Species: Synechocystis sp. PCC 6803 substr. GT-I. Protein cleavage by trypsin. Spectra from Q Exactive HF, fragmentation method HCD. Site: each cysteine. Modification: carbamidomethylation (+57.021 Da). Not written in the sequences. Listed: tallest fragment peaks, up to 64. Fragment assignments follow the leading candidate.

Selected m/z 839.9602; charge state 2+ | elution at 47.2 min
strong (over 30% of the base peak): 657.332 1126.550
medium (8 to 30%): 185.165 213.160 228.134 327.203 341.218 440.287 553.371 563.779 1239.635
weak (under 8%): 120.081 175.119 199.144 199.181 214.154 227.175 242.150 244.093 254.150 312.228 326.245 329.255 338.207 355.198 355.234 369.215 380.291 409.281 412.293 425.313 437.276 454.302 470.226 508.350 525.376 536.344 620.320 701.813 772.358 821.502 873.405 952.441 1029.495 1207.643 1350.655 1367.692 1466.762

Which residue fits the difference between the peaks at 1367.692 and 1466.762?
The observed gap, 99.070, agrees with the residue mass of valine (V), 99.068.

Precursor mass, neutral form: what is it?
Using (m/z − 1.00728) × 2, the mass is 1677.906 Da.

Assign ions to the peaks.
- 175.119: y1
- 657.332: y6
- 772.358: y7
- 873.405: y8
- 1029.495: y10
- 1126.550: y11
- 563.779: y11(2+)
- 1239.635: y12
- 620.320: y12(2+)
- 1367.692: y13
- 1466.762: y14
- 213.160: b2
- 312.228: b3
- 440.287: b4
- 553.371: b5
- 1350.655: y13-17
- 536.344: b5-17
- 185.165: a2
- 412.293: a4
- 525.376: a5
- 199.144: internal VV
- 214.154: internal QL-28
- 228.134: internal VQ
- 242.150: internal QL
- 254.150: internal PGV
- 327.203: internal VVQ
- 341.218: internal VQL
- 355.198: internal PGVT
- 470.226: internal PGVTD

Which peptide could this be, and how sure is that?
IVVQLPGVTDPGQAER - 99%